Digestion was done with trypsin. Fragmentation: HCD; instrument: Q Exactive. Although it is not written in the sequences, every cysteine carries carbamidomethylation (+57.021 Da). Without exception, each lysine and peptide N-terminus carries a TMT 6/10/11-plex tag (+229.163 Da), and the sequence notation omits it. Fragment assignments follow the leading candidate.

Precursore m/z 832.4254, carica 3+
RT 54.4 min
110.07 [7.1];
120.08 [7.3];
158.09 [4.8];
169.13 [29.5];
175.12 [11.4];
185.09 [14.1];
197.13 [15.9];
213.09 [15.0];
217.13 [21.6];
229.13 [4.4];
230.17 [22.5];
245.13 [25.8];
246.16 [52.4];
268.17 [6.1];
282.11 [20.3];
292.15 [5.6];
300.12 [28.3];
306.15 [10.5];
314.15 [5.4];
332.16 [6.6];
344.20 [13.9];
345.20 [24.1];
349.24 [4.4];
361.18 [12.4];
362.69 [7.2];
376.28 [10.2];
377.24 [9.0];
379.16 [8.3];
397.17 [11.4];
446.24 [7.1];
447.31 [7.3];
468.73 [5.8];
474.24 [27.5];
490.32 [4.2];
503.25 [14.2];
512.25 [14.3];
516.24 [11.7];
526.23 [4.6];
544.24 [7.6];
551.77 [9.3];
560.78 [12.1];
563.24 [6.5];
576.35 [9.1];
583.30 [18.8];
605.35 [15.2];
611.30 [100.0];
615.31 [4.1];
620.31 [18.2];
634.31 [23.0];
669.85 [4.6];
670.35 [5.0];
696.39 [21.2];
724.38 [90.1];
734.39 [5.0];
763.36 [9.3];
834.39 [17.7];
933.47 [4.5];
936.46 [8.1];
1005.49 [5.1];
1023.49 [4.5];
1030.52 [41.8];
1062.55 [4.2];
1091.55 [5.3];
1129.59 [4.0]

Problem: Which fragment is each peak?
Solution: H immonium = 110.07, F immonium = 120.08, y1-NH3 = 158.09, internal VP-CO = 169.13, y1 = 175.12, internal SP = 185.09, internal VP = 197.13, internal PD = 213.09, internal PF-CO = 217.13, y2-NH3 = 229.13, intact tag = 230.17, internal PF = 245.13, y2 = 246.16, internal PVA = 268.17, internal PDS-H2O = 282.11, internal PDS = 300.12, b3²⁺ = 306.15, internal SPF-H2O = 314.15, internal SPF = 332.16, internal PFV = 344.20, b1 = 345.20, y3 = 361.18, b4²⁺ = 362.69, internal PDSP = 397.17, a2 = 446.24, b6²⁺ = 468.73, b2 = 474.24, b7-H2O²⁺ = 503.25, b7²⁺ = 512.25, internal PDSPF = 544.24, b8-H2O²⁺ = 551.77, b8²⁺ = 560.78, y5 = 563.24, a3 = 583.30, b3 = 611.30, b9²⁺ = 634.31, a4 = 696.39, b4 = 724.38, y7 = 763.36, y8 = 834.39, y9 = 933.47, b6 = 936.46, b7-H2O = 1005.49, b7 = 1023.49, y10 = 1030.52, y11 = 1129.59

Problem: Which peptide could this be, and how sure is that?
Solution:
- DEHIPDSPFVVPVASLSDDAR (0.99)

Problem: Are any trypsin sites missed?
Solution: None present.